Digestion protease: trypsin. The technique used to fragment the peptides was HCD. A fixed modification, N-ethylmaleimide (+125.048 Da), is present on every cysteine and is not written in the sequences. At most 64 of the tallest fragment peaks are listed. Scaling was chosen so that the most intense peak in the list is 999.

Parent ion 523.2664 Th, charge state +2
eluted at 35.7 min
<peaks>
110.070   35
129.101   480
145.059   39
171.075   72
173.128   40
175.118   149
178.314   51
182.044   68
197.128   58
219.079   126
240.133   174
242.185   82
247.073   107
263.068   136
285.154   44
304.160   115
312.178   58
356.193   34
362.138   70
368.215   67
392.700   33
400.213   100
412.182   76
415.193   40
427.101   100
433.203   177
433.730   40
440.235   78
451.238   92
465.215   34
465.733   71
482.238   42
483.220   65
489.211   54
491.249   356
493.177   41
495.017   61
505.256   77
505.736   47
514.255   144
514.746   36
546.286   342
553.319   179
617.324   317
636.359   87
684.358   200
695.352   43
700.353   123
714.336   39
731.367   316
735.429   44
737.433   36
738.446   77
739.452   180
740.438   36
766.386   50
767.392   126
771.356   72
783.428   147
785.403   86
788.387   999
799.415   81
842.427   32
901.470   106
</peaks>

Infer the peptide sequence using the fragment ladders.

At charge 2+, a precursor m/z of 523.2664 gives a neutral mass of 1044.518 Da.

y fragments, read from the C-terminus, starting with one water and one proton (19.018):
y1 175.118: +156.100 = R
y2 304.160: +129.042 = E
y3 433.203: +129.043 = E
y4 546.286: +113.083 = L/I
y5 617.324: +71.038 = A
y6 731.367: +114.043 = N
y7 788.387: +57.020 = G
y8 901.470: +113.083 = L/I
Last y ion to whole peptide (MH+): 144.06 = a mass that would fit G + S

These steps get as far as <144.06>LGNALEER, leaving the gaps open. I and L are not distinguished.

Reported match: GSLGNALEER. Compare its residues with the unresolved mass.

144.06 Da is GS, whose residues add up to 144.053.
Whole peptide: calculated 1044.520 Da, measured 1044.518.

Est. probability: 0.99
Explained peaks:
788.387,y7
546.286,y4
617.324,y5
731.367,y6
433.203,y3
240.133,b3-H2O
175.118,y1
514.255,p-H2O++
304.160,y2
901.470,y8
451.238,y8++
412.182,b5-NH3
771.356,y7-NH3
483.220,b6-NH3
285.154,int. LGN
482.238,b6-H2O
415.193,y3-H2O
714.336,y6-NH3
145.059,b2
356.193,int. LGNA